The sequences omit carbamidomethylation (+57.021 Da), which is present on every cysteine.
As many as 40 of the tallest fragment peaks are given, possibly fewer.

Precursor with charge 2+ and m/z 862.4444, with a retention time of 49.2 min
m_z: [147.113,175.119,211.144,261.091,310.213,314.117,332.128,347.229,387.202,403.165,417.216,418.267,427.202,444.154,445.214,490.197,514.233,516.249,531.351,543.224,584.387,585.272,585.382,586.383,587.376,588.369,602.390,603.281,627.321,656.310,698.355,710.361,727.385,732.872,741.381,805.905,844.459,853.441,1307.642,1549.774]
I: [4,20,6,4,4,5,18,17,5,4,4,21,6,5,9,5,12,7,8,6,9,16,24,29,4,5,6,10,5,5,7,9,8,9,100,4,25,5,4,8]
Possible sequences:
#1 IEPGCEVIVPSRPDR (prob. 90%)
PTMs: only the fixed ones; Monoisotopic mass: 1722.8723 Da; Precursor mass error: +1.1 ppm; Bond coverage: 5 of 14; Source protein: Putative polysaccharide biosynthesis protein (PBR_2420, D8DUM1); Position in protein: 709-723; Organism: Segatella baroniae; Measured neutral mass: 1722.874 Da; Order not fixed by the main ion series: P3-V9, P10-R12, P13-D14
Annotation:
ion	m/z
y(1)	175.119
internal-IVP	310.213
y(3)	387.202
internal-EPGC	444.154
internal-PGCEV	543.224
internal-PGCEVI	656.310
y(6)-NH3	710.361
y(6)	727.385
y(13)-NH3 2+	732.872
y(13) 2+	741.381
y(14) 2+	805.905
parent-H2O 2+	853.441
b(14)	1549.774

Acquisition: Source species: Segatella baroniae B14. Recorded for this sample: strain: B14; material: cells; medium: M2-B. Peptides were generated by digestion with trypsin. Data were collected with HCD fragmentation on Q Exactive HF.